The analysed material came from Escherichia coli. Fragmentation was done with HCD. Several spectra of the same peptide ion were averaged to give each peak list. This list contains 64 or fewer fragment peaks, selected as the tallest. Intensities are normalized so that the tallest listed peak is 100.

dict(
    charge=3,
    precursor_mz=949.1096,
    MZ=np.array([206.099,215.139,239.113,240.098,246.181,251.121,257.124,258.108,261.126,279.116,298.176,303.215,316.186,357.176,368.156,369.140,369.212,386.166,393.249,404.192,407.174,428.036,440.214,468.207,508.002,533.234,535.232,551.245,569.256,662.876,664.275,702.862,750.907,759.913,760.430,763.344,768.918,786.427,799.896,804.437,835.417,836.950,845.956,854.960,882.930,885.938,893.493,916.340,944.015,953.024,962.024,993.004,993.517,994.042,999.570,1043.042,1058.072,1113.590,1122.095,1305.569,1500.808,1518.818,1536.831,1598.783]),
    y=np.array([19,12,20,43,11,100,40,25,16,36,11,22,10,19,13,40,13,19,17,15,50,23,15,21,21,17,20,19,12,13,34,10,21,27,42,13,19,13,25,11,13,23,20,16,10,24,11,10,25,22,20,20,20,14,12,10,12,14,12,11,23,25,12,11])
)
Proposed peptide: MFQQEVT[Phospho]IT[Phospho]APN[Deamidated]GLHTRPAAQFVK (65%) / MFQQEVTIT[Phospho]APN[Deamidated]GLHT[Phospho]RPAAQFVK (20%) / MFQQEVT[Phospho]ITAPN[Deamidated]GLHT[Phospho]RPAAQFVK (15%)
Annotation, assuming the first:
y2	246.181
a2	251.121
b2	279.116
internal QEV	357.176
internal QQE-H2O	368.156
internal QQE	386.166
y3	393.249
internal FQQ	404.192
b3	407.174
internal FQQE	533.234
b4	535.232
y12^2+	662.876
b5	664.275
y14-H2O^2+	759.913
y7	760.430
b6	763.344
y14^2+	768.918
y15^2+	804.437
y16-H3PO4^2+	845.956
y16-H2O^2+	885.938
y18-H3PO4^2+	993.004
y18-H3PO4^2+ M+1	993.517
y9-H2O	999.570
y14-H2O	1518.818
y14	1536.831